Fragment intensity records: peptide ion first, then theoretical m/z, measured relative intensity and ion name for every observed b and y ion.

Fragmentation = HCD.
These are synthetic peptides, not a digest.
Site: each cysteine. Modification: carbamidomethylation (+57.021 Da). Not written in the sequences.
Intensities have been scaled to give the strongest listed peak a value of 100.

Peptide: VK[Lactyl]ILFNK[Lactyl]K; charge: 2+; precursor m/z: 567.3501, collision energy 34
147.113/13 "y1"
300.192/87 "b2"
347.229/29 "y2"
413.276/19 "b3"
461.272/30 "y3"
517.816/5 "y7^2"
526.360/3 "b4"
608.340/50 "y4"
721.424/70 "y5"
787.471/1 "b6"
834.508/100 "y6"
1034.625/18 "y7"

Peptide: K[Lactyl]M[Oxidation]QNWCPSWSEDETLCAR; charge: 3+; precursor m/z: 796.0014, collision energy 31
175.119/100 "y1"
246.156/1 "y2"
348.159/12 "b2"
540.735/4 "y9^2"
590.260/28 "b4"
633.775/11 "y10^2"
725.817/10 "y12^2"
761.808/4 "b11^2"
776.340/53 "b5"
1033.423/13 "b7"
1450.627/6 "y12"

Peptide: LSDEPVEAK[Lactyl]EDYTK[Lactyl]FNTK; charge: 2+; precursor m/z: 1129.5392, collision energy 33
147.113/29 "y1"
201.123/30 "b2"
248.160/39 "y2"
316.150/64 "b3"
362.203/76 "y3"
445.193/48 "b4"
509.272/100 "y4"
709.388/39 "y5"
810.436/60 "y6"
841.394/36 "b8"
973.499/74 "y7"
1088.526/65 "y8"
1217.568/44 "y9"
1417.685/99 "y10"
1488.722/82 "y11"
1617.764/48 "y12"

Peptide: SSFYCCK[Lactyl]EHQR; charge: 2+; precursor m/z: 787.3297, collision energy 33
175.071/15 "b2"
175.119/62 "y1"
303.178/53 "y2"
322.140/42 "b3"
440.236/100 "y3"
485.203/14 "b4"
569.279/70 "y4"
769.395/70 "y5"

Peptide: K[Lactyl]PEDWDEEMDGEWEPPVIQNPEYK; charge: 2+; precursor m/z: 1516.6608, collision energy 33
310.176/28 "y2"
427.219/19 "b3"
536.271/55 "y4"
542.246/17 "b4"
650.314/22 "y5"
778.373/14 "y6"
891.457/21 "y7"
1184.631/100 "y10"

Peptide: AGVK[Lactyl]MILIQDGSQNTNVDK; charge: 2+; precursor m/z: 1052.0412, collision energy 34
147.113/15 "y1"
228.134/21 "b3"
262.140/30 "y2"
361.208/13 "y3"
428.250/100 "b4"
475.251/28 "y4"
559.291/90 "b5"
576.299/31 "y5"
672.375/65 "b6"
690.342/39 "y6"
785.459/31 "b7"
818.400/7 "y7"
905.432/11 "y8"
962.454/90 "y9"
1016.523/7 "y18^2"
1077.481/67 "y10"
1205.539/65 "y11"
1318.623/87 "y12"
1431.707/81 "y13"
1527.784/7 "b14"
1544.792/25 "y14"
1675.832/20 "y15"